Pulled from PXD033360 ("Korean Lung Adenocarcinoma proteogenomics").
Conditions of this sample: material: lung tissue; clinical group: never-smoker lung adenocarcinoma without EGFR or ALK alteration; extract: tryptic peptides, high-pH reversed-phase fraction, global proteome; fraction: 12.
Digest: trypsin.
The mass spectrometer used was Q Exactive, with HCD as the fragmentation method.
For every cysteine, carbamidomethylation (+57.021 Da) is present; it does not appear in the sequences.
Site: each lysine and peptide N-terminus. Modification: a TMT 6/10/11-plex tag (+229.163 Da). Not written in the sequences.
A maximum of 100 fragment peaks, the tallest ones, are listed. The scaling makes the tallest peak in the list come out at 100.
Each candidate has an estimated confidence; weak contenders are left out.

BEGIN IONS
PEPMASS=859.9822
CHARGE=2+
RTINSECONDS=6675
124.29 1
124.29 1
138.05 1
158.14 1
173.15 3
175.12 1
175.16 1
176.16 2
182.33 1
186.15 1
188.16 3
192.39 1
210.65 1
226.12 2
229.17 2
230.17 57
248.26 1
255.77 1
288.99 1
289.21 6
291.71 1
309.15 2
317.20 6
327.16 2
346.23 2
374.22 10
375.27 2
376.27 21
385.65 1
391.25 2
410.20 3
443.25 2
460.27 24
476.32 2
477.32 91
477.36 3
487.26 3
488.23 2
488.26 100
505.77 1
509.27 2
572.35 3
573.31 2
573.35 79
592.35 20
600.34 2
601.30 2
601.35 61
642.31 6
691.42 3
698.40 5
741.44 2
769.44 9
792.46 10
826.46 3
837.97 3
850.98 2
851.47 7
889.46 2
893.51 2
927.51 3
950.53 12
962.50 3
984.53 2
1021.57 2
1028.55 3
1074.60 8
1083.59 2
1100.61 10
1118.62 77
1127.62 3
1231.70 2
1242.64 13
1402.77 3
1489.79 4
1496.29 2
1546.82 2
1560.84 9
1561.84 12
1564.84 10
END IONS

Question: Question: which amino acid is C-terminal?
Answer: The residue is lysine (K).

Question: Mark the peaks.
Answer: 226.12 [int(PAG)] | 230.17 [tag ion] | 289.21 [a1+] | 317.20 [b1+] | 327.16 [int(PAGT)] | 346.23 [a2+] | 374.22 [b2+] | 376.27 [y1+] | 460.27 [a3+] | 477.32 [y2+] | 488.26 [b3+] | 573.35 [a4+] | 592.35 [y3+] | 601.35 [b4+] | 691.42 [y4+] | 698.40 [b5+] | 741.44 [a6+] | 769.44 [b6+] | 792.46 [y5+] | 826.46 [b7+] | 850.98 [parent-H2O++] | 851.47 [parent-NH3++] | 893.51 [y6+] | 927.51 [b8+] | 950.53 [y7+] | 1021.57 [y8+] | 1028.55 [b9+] | 1100.61 [y9-H2O+] | 1118.62 [y9+] | 1127.62 [b10+] | 1231.70 [y10+] | 1242.64 [b11+] | 1402.77 [y12+]

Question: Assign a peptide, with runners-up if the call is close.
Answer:
1) SGNIPAGTTVDTK: 0.90

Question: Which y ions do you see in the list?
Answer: y1, y2, y3, y4, y5, y6, y7, y8, y9, y10 and y12.

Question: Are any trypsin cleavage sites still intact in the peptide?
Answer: No missed cleavages.